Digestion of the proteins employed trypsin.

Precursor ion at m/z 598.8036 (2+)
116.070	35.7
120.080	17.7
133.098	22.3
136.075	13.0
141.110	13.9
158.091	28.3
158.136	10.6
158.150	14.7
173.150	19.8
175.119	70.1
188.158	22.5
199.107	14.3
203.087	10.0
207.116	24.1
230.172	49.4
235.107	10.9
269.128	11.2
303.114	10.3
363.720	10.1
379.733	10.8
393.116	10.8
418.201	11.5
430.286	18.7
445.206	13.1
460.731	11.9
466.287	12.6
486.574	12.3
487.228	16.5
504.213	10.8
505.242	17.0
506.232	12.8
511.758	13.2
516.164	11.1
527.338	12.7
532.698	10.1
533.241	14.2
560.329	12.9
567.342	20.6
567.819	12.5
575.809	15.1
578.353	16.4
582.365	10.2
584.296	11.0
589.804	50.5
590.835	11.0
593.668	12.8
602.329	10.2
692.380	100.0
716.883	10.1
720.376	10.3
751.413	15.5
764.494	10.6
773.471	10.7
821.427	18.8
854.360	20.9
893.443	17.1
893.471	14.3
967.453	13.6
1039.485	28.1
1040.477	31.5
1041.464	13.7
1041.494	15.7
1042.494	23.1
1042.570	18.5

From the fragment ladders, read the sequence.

A precursor at m/z 598.8036 with charge 2+ means a neutral mass of 1195.593 Da.

From the C-terminus, the y series, with water plus one proton (19.018) as its origin:
y1 175.119: +156.101 = R
y3 418.201: +243.082 = maybe D + Q, or E + N, or G + W; order not shown
y4 505.242: +87.041 = S
y? 854.360: +349.118 = an unread stretch
Remainder from the last y ion to MH+: 342.24 = L/I with the terminal +229.16

b series, N-terminal end first, starting from the mass of a proton (1.007):
b2 430.286: +429.279 = maybe L/I + S, or T + V, after taking off the terminal +229.16; order not shown
b4 692.380: +262.094 = maybe D + F, or M + M; order not shown
b6 893.443: +201.063 = maybe N + S; order not shown
(MH+ - H2O) less the final b ion: 285.15 = maybe E + R, or V + W; order not shown

From b 430.286, y 854.360 and the neutral mass: 87.04 = S
From b 893.443, y 418.201 and the neutral mass: 114.04 = N
From b 893.443, y 175.119 and the neutral mass: 129.05 = E

From these steps alone: [TMT6plex]-LS(262.094 Da)SNER. Any L could be I.

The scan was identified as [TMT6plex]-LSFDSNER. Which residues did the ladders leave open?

262.094 = FD (calculated 262.095)
The peptide's calculated mass is 1195.604 Da.

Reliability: secure
Explained peaks: imm F (120.080) | y1-NH3 (158.091) | y1 (175.119) | y3 (418.201) | b2 (430.286) | y4-H2O (487.228) | y4 (505.242) | precursor-H2O++ (589.804) | b4 (692.380) | y7 (854.360) | b6 (893.443)